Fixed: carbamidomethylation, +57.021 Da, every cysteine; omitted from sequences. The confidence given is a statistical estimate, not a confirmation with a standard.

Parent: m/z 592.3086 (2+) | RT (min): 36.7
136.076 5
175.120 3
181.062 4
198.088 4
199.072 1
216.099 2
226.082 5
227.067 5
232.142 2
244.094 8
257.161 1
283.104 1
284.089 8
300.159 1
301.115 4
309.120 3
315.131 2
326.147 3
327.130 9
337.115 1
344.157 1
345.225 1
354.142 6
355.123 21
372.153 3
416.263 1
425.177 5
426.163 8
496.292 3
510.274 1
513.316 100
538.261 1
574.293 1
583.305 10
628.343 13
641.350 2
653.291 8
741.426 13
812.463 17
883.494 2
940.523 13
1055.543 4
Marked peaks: 175.120 y1 | 232.142 y2 | 345.225 y3 | 416.263 y4 | 513.316 y5 | 628.343 y6 | 741.426 y7 | 812.463 y8 | 883.494 y9 | 940.523 y10 | 1055.543 y11 | 244.094 b2 | 301.115 b3 | 372.153 b4 | 496.292 y5-NH3 | 226.082 b2-H2O | 227.067 b2-NH3 | 283.104 b3-H2O | 284.089 b3-NH3 | 354.142 b4-H2O | 355.123 b4-NH3 | 425.177 b5-H2O | 426.163 b5-NH3 | 538.261 b6-H2O | 653.291 b7-H2O | 216.099 a2 | 344.157 a4 | 583.305 parent-H2O^2 | 300.159 internal ALD | 315.131 internal DGAA
Call: QDGAALDPALGR 0.99
Mods: none; Molecular formula: C49H82N16O18; Matched intensity: 89%; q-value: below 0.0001; From protein: NADH-quinone oxidoreductase (nuoG, Q57DU5); Location: 348-359; Protein's organism: Brucella abortus; Residues whose order the peaks leave open: none

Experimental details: The specimen is from Brucella abortus. The digestion used trypsin. Data were collected on Q Exactive.